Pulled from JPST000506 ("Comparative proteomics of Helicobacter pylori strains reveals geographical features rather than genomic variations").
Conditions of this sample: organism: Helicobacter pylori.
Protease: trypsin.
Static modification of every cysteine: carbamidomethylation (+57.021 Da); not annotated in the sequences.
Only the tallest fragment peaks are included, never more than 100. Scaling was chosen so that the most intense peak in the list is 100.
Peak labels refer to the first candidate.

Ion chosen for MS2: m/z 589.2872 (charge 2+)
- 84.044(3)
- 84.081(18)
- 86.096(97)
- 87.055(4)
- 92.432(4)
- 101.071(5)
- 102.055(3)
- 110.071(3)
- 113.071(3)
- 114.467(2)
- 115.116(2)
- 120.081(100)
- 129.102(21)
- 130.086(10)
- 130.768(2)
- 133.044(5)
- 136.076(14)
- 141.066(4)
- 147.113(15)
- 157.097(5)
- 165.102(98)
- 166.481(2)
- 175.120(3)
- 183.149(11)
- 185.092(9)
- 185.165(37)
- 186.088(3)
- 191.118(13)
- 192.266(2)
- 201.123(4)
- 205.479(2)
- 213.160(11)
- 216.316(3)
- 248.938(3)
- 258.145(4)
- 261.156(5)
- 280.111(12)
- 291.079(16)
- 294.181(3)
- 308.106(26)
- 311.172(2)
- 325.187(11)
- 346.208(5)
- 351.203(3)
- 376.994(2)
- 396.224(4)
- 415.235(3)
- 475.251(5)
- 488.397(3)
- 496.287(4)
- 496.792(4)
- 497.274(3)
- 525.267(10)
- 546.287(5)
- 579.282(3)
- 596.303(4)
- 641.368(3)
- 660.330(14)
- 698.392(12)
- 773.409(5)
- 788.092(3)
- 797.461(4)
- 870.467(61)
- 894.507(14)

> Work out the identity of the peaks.
m/z 147.113: y1
m/z 346.208: y3
m/z 475.251: y4
m/z 546.287: y5
m/z 660.330: y6
m/z 773.409: y7
m/z 870.467: y8
m/z 308.106: b2
m/z 129.102: y1-18
m/z 130.086: y1-17
m/z 258.145: y2-17
m/z 280.111: a2
m/z 186.088: int. NA
m/z 325.187: int. PLN
m/z 396.224: int. PLNA
m/z 525.267: int. PLNAE
m/z 596.303: int. PLNAEA
m/z 84.044: Imm-E-18
m/z 84.081: Imm-K-17
m/z 86.096: Imm-L/I
m/z 87.055: Imm-N
m/z 101.071: Imm-Q
m/z 102.055: Imm-E
m/z 120.081: Imm-F
m/z 133.044: Imm-C(cam)

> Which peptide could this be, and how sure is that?
FCPLNAEAQK - 99%

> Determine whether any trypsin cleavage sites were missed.
The peptide contains none.

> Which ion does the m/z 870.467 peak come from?
The m/z 870.467 peak is y8, meaning the last 8 residues (PLNAEAQK), charge 1+.

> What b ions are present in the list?
b2.

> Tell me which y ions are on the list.
y1, y3, y4, y5, y6, y7 and y8.